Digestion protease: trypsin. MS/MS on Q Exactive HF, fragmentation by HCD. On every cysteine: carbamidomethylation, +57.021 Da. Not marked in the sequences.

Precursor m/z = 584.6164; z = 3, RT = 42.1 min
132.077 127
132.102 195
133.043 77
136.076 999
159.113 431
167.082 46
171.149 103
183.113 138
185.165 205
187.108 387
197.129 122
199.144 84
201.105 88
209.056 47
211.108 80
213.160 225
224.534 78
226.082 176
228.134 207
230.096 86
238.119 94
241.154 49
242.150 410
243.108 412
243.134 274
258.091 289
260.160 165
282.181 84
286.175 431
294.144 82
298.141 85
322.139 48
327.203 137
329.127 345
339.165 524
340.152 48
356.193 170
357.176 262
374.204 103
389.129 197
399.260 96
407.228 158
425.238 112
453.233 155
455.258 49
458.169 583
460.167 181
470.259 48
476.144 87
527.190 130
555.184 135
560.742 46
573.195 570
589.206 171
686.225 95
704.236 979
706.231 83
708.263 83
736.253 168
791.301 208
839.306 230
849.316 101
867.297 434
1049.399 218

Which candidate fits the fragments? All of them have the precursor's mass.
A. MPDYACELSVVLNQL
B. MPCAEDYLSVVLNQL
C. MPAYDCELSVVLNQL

Best fit: B

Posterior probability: 99%
Annotated peaks: 132.102 -> y1, 133.043 -> imm(C(cam)), 136.076 -> imm(Y), 201.105 -> a2, 242.150 -> y2-H2O, 243.134 -> y2-NH3, 260.160 -> y2, 286.175 -> internal SVV, 327.203 -> internal VLN, 329.127 -> internal PCA, 356.193 -> y3-H2O, 357.176 -> y3-NH3, 374.204 -> y3, 389.129 -> b3, 399.260 -> internal LSVV, 455.258 -> internal VLNQ, 458.169 -> internal PCAE, 460.167 -> b4, 470.259 -> y4-NH3, 476.144 -> internal CAED, 573.195 -> internal PCAED, 589.206 -> b5, 686.225 -> b6-H2O, 704.236 -> b6, 839.306 -> a7, 867.297 -> b7, 1049.399 -> b9-H2O